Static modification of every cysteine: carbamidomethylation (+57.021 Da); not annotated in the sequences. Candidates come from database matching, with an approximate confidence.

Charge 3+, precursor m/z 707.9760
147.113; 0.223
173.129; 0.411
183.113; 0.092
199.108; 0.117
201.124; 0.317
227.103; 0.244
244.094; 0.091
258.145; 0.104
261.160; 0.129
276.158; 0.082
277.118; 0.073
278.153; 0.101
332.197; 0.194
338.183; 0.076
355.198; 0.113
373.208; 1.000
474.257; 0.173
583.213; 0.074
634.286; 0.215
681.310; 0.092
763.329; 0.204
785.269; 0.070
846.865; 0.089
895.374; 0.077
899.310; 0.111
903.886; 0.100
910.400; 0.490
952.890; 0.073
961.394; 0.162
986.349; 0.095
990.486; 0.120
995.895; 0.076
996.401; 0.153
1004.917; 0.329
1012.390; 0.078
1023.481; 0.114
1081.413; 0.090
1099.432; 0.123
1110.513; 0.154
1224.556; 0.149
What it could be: {"LSDNSEDHNSIFECTPEK": 0.99}
Mods: only the fixed ones
Elemental formula: C87H132N24O36S
Intensity explained: 86%
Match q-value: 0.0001
From protein: CCHC-type domain-containing protein (CELE_F15D4.5, Q93513)
Species: Caenorhabditis elegans
Stretches of unproven order: S5-D7
Peaks accounted for: [(373.208, "y3"), (910.400, "y7"), (173.129, "a2"), (1004.917, "y17++"), (201.124, "b2"), (227.103, "internal PE"), (147.113, "y1"), (634.286, "y5"), (763.329, "y6"), (474.257, "y4"), (961.394, "y16++"), (1110.513, "y9"), (996.401, "y17-NH3++"), (1224.556, "y10"), (261.160, "internal IF"), (1099.432, "b10"), (199.108, "internal TP"), (1023.481, "y8"), (355.198, "y3-H2O"), (258.145, "y2-H2O"), (903.886, "y15++"), (681.310, "y11++"), (183.113, "b2-H2O"), (1081.413, "b10-H2O"), (846.865, "y14++"), (276.158, "y2"), (1012.390, "b9"), (895.374, "y15-NH3++"), (995.895, "y17-H2O++"), (952.890, "y16-NH3++"), (277.118, "internal FE")]

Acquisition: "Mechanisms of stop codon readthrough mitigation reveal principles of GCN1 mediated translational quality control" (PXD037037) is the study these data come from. The study's record names Caenorhabditis elegans and Homo sapiens. Proteolytic enzyme: trypsin. The instrument in this experiment was Q Exactive HF; ions were fragmented by HCD.